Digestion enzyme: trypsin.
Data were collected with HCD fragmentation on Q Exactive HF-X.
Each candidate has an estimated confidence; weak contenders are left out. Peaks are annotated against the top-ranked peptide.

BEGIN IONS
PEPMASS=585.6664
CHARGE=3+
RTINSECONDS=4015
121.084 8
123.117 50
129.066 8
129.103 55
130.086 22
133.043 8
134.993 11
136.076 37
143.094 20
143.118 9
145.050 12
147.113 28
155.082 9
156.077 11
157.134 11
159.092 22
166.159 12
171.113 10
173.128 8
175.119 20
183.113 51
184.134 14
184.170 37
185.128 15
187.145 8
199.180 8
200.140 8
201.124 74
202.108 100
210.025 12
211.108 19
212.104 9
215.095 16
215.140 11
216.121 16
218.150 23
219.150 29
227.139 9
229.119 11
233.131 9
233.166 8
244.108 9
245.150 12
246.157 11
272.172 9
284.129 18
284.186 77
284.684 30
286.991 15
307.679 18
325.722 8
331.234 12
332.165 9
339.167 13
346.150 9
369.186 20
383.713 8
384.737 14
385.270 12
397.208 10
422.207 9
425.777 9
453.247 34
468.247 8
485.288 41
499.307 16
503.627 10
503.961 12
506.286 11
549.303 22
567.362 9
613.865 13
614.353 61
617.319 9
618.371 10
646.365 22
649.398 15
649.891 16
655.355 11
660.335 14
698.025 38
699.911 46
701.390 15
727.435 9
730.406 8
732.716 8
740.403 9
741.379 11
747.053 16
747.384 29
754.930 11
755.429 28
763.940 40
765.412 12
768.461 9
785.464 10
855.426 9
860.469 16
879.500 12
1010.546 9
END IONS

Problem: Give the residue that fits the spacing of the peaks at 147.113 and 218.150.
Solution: They sit 71.037 apart, and that matches alanine (A) (residue mass 71.037).

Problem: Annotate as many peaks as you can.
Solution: 147.113 y1, 218.150 y2, 331.234 y3, 614.353 y6, 307.679 y6++, 727.435 y7, 613.865 y11++, 699.911 y13++, 763.940 y14++, 229.119 b2, 129.103 y1-H2O, 130.086 y1-NH3, 200.140 y2-H2O, 754.930 y14-H2O++, 755.429 y14-NH3++, 211.108 b2-H2O, 339.167 b3-H2O, 383.713 b7-H2O++, 879.500 b8-H2O, 1010.546 b9-H2O, 201.124 a2, 397.208 internal LPGE, 468.247 internal PGELA

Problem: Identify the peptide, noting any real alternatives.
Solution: EVQTAVRLMLPGELAK - very strong

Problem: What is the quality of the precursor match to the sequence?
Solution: Taking 585.6660 as the calculated m/z, the error equals +0.8 ppm.

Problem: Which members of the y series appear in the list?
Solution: y1, y2, y3, y6, y7, y11, y13 and y14.

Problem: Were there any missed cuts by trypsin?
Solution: Missed cleavages: 1; C-terminal to R7.

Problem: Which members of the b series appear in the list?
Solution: b2.